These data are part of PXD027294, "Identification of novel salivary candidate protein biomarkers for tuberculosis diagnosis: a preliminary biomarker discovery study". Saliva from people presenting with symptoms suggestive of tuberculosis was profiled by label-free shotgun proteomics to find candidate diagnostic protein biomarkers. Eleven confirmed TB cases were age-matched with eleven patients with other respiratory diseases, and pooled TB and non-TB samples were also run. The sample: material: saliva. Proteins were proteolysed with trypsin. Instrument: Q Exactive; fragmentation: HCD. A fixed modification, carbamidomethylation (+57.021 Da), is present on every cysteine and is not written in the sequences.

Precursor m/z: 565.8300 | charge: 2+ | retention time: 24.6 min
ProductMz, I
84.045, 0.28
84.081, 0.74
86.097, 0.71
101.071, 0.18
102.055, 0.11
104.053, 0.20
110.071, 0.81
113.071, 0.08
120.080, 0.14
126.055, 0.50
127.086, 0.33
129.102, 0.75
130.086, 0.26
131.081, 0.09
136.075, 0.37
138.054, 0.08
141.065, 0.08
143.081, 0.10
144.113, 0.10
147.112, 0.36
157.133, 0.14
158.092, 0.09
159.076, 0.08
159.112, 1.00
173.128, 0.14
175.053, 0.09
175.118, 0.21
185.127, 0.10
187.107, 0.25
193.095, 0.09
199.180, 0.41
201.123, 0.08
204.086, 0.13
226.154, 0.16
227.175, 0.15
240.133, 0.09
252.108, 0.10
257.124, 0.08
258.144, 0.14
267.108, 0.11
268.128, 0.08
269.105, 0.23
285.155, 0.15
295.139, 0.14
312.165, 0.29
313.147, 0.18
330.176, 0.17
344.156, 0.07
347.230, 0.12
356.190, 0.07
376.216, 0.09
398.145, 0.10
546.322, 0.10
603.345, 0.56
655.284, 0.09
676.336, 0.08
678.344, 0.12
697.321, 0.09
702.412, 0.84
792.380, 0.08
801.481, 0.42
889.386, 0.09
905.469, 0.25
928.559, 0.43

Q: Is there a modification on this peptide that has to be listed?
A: Yes, as follows: carbamylation on K3.

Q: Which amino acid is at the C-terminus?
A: That is lysine (K).

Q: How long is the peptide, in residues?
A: 11 residues in total.

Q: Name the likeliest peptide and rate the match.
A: GTK[Carbamyl]VVGAQSLK 90%

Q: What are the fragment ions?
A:
| m/z | ion |
|---|---|
| 84.045 | immonium Q-NH3 |
| 84.081 | immonium K-NH3 |
| 86.097 | immonium L/I |
| 101.071 | immonium Q |
| 129.102 | y1-H2O |
| 130.086 | y1-NH3 |
| 131.081 | a2 |
| 141.065 | b2-H2O |
| 147.112 | y1 |
| 159.076 | b2 |
| 257.124 | GAQ internal |
| 312.165 | b3-H2O |
| 313.147 | b3-NH3 |
| 330.176 | b3 |
| 344.156 | GAQS internal |
| 347.230 | y3 |
| 356.190 | VGAQ internal |
| 546.322 | y5 |
| 603.345 | y6 |
| 702.412 | y7 |
| 801.481 | y8 |

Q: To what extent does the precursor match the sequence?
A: The calculated m/z is 565.8300, so the error is -0.1 ppm.

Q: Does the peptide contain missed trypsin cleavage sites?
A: No missed cleavages.

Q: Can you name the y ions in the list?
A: y1, y3, y5, y6, y7 and y8.